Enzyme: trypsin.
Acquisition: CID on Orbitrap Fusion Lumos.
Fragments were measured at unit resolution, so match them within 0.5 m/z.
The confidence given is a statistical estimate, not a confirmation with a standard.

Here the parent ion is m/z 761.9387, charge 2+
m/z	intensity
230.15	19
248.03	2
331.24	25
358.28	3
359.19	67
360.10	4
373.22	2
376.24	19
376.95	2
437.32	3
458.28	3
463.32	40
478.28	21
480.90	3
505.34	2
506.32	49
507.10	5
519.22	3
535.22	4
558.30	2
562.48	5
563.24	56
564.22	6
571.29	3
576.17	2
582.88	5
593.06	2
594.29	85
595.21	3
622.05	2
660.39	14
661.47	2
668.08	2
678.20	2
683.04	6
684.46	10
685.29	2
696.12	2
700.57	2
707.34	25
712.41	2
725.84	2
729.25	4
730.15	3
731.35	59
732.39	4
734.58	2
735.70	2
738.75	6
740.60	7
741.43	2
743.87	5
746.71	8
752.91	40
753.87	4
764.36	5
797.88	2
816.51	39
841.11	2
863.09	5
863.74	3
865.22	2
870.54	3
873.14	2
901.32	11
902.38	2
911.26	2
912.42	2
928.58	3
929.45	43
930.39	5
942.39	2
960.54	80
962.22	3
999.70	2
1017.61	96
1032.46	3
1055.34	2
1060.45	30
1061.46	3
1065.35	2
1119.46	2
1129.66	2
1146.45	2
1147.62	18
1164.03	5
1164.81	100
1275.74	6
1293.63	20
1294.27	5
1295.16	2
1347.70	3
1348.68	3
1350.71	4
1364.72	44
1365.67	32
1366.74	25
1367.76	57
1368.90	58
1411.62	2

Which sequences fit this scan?
(+229.16)-EFGPVGIMSK(+229.16) - 99%

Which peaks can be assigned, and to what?
376.24 = y1 | 463.32 = y2 | 594.29 = y3 | 707.34 = y4 | 764.36 = y5 | 960.54 = y7 | 480.90 = y7²⁺ | 1017.61 = y8 | 1164.81 = y9 | 582.88 = y9²⁺ | 359.19 = b1 | 506.32 = b2 | 563.24 = b3 | 660.39 = b4 | 816.51 = b6 | 929.45 = b7 | 1060.45 = b8 | 1147.62 = b9 | 358.28 = y1-H2O | 1129.66 = b9-H2O | 331.24 = a1 | 478.28 = a2 | 535.22 = a3 | 752.91 = precursor-H2O²⁺ | 360.10 = b1+i | 564.22 = b3+i | 595.21 = y3+i | 661.47 = b4+i | 930.39 = b7+i | 1061.46 = b8+i

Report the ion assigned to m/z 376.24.
The peak at m/z 376.24 is assigned to y1, which represents the last residue (K), charge 1+.

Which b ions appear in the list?
b1, b2, b3, b4, b6, b7, b8 and b9.

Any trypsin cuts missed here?
Missed cleavages: none.

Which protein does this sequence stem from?
Cytochrome P450 3A41 (Cyp3a41a, Q9JMA7), residues 107 to 116 (other genes whose proteins hold it: 1).